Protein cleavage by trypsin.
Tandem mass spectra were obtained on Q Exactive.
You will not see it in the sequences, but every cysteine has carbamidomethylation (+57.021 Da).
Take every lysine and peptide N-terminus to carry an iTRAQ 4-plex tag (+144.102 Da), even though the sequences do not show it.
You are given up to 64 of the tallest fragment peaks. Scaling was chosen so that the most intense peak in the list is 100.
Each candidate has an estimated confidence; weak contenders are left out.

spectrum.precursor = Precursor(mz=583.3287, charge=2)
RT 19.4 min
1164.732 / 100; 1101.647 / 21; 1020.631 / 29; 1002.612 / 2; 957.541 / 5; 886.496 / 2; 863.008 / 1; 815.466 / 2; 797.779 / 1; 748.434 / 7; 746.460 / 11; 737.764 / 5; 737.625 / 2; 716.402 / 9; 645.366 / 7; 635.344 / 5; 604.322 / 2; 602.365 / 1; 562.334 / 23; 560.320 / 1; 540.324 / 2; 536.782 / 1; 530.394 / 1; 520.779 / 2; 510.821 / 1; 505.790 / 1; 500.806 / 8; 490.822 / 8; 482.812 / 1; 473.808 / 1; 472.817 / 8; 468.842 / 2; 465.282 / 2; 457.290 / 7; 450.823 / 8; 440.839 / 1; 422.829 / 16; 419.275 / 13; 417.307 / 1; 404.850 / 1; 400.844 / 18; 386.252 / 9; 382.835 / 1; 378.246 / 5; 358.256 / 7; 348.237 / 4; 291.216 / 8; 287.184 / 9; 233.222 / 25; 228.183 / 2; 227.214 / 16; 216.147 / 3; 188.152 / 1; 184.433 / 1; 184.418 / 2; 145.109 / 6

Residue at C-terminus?
K (lysine).

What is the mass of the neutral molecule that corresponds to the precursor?
1164.643 Da, found by subtracting 1.00728 from the m/z and multiplying the difference by 2.

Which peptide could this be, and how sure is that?
AAVAM[+15.9949]PSSK
Match confidence: 99%

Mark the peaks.
145.109 tag ion, 188.152 a1, 216.147 b1, 287.184 b2, 291.216 y1, 358.256 a3, 378.246 y2, 386.252 b3, 457.290 b4, 465.282 y3, 540.324 b5-CH4SO, 562.334 y4, 604.322 b5, 645.366 y5-CH4SO, 716.402 y6-CH4SO

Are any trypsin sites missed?
Count: 0.

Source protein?
Small ribosomal subunit protein uS8 (rpsH, Q5F5U1), residues 23 to 31.